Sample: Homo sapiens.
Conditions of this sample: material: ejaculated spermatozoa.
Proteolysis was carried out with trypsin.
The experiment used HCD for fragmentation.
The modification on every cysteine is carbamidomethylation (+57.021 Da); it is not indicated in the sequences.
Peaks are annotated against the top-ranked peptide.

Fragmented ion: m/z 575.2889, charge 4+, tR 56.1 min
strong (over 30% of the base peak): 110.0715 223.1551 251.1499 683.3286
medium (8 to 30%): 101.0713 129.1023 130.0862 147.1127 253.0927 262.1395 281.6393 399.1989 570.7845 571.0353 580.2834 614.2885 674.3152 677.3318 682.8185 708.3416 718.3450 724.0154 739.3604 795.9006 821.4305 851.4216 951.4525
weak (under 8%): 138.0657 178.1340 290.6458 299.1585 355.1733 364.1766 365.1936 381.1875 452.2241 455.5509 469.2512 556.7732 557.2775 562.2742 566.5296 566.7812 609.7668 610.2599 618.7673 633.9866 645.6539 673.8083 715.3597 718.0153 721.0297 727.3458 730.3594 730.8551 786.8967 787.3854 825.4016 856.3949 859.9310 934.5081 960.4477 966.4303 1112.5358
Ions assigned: y1 = 147.1127, y2 = 262.1395, y3 = 399.1989, y6 = 727.3458, y6++ = 364.1766, y7 = 856.3949, y9 = 1112.5358, y9++ = 556.7732, y10++ = 614.2885, y11++ = 682.8185, y11+++ = 455.5509, y12++ = 739.3604, y13++ = 795.9006, y14++ = 859.9310, y18+++ = 683.3286, y19+++ = 721.0297, b2 = 251.1499, b4 = 365.1936, b5 = 452.2241, b6 = 580.2834, b6++ = 290.6458, b7 = 708.3416, b8 = 821.4305, b9 = 934.5081, b17+++ = 633.9866, b19+++ = 718.0153, y1-H2O = 129.1023, y1-NH3 = 130.0862, y3-H2O = 381.1875, y6-H2O++ = 355.1733, y8-H2O = 966.4303, y11-H2O++ = 673.8083, y12-H2O++ = 730.3594, y12-NH3++ = 730.8551, y13-H2O++ = 786.8967, y13-NH3++ = 787.3854, y14-NH3++ = 851.4216, b6-H2O = 562.2742, b6-H2O++ = 281.6393, a2 = 223.1551, precursor-H2O++++ = 570.7845, precursor-NH3++++ = 571.0353, internal HN[Deamidated] = 253.0927, imm. Q = 101.0713, imm. H = 110.0715, y9++ isotope = 557.2775, y11-H2O++ isotope = 674.3152, b19+++ isotope = 718.3450
ID: HLGGSQQLLHN[Deamidated]KQEGRDHDK (95%)
PTMs: deamidation on N11
Elemental formula: C95H152N34O33
Monoisotopic mass: 2297.1261 Da
Precursor error: +0.2 ppm
Organism: Homo sapiens
Observed mass: 2297.126 Da